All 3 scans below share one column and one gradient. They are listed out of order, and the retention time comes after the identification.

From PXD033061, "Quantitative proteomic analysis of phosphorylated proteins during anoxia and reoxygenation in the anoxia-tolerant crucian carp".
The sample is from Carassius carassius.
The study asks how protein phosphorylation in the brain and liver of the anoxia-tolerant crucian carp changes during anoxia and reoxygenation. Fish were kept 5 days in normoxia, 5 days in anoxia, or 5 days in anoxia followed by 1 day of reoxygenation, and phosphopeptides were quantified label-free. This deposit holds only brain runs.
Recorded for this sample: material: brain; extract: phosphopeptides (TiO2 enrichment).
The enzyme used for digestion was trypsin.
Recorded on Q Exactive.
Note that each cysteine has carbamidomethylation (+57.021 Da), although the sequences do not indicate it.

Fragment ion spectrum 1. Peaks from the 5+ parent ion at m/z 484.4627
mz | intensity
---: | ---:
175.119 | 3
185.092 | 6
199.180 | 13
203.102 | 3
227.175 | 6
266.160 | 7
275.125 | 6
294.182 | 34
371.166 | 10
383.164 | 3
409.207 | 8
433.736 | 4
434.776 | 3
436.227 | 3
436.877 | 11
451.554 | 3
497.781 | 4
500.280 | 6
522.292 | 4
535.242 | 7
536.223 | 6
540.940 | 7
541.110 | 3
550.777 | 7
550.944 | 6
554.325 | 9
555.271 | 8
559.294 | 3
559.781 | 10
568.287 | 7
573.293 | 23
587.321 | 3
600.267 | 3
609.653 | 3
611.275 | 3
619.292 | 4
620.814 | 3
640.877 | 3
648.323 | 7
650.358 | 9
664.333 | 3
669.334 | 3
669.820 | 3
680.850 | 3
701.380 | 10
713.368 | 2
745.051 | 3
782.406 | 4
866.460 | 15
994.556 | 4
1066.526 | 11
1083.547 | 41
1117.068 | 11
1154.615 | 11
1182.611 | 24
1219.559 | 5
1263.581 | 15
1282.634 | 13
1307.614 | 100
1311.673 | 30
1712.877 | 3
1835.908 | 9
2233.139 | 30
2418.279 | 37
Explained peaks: y2 +FK 294.182 | y3 +D 409.207 | y4 +L 522.292 | y7 +SEK 866.460 | y7++ 433.736 | y8 +K 994.556 | y8++ 497.781 | y9++ +I 554.325 | b4 436.227 | b5 +H 573.293 | b6 +K 701.380 | b11 1083.547 | b12 +V 1182.611 | b13 +E 1311.673 | b5-H2O 555.271 | b11-NH3 1066.526 | a12 1154.615 | parent 2418.279 | int. PGGGN 383.164
Best candidate: ANIHHKPGGGNVEIKSEKLDFK - 0.99
tR = 20.6 min

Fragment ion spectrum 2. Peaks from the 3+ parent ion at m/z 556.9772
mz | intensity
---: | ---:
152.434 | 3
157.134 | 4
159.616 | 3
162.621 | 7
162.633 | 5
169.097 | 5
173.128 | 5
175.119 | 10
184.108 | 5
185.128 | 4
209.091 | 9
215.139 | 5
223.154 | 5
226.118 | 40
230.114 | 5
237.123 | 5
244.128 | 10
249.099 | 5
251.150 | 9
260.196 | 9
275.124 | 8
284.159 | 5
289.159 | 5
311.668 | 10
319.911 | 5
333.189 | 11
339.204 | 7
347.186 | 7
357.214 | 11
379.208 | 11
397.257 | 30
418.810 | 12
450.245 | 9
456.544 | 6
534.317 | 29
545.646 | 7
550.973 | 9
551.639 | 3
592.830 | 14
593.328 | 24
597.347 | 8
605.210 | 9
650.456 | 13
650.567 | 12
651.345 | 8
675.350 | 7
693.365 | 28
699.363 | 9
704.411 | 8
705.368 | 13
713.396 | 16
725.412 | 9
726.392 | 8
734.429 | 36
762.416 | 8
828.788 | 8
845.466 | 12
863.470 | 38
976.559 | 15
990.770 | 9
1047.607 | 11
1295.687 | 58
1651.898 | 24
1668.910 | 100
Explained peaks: y2 +LK 260.196 | y3 +H 397.257 | y4 +H 534.317 | y6 +SI 734.429 | y7 +E 863.470 | y8 +L 976.559 | y9 +A 1047.607 | y10++ +H 592.830 | y12++ +IQ 713.396 | b2 +DK 244.128 | b3 +I 357.214 | b5++ +QH 311.668 | b6 +A 693.365 | b6++ 347.186 | b12++ 705.368 | y7-H2O 845.466 | y11-NH3 1295.687 | b2-H2O 226.118 | b3-H2O 339.204 | b6-H2O 675.350 | parent-H2O+++ 550.973 | parent 1668.910 | int. AL-CO 157.134 | int. AL 185.128 | int. IH-CO 223.154 | int. IH 251.150 | int. HH 275.124 | int. IQH 379.208 | int. IQHA 450.245
Best candidate: DKIQHALESIHHLK - 0.99
tR = 35.8 min

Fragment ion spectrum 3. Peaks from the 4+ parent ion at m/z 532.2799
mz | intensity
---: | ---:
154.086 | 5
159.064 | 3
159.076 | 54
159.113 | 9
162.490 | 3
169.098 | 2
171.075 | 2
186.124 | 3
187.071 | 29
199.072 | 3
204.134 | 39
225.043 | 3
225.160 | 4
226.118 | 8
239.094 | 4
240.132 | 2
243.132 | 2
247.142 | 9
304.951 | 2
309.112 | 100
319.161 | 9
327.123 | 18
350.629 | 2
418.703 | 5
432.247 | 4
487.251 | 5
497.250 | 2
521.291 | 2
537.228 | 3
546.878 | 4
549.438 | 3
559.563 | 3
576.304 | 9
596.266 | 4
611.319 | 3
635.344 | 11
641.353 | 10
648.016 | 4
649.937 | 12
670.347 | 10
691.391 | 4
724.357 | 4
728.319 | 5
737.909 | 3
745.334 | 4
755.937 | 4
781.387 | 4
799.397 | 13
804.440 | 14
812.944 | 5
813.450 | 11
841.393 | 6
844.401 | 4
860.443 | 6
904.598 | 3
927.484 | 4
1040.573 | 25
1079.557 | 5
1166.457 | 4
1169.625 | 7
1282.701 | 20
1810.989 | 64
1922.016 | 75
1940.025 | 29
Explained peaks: y2 +GK 204.134 | y3 +D 319.161 | y4 +L 432.247 | y6 +HT 670.347 | y7 +E 799.397 | y8 +K 927.484 | y9 +L 1040.573 | y10 +E 1169.625 | y11 +L 1282.701 | y12++ +V 691.391 | y14++ +DK 812.944 | y16 +SV 1810.989 | y17 +E 1940.025 | b2 +DA 187.071 | b7 745.334 | b8 +V 844.401 | y2-H2O 186.124 | y7-H2O 781.387 | y10-H2O++ 576.304 | y14-NH3++ 804.440 | y17-H2O 1922.016 | b7-NH3 728.319 | a2 159.076 | int. LE 243.132
Best candidate: DAESVDKVLELKEHTLDGK - 0.99
tR = 70.4 min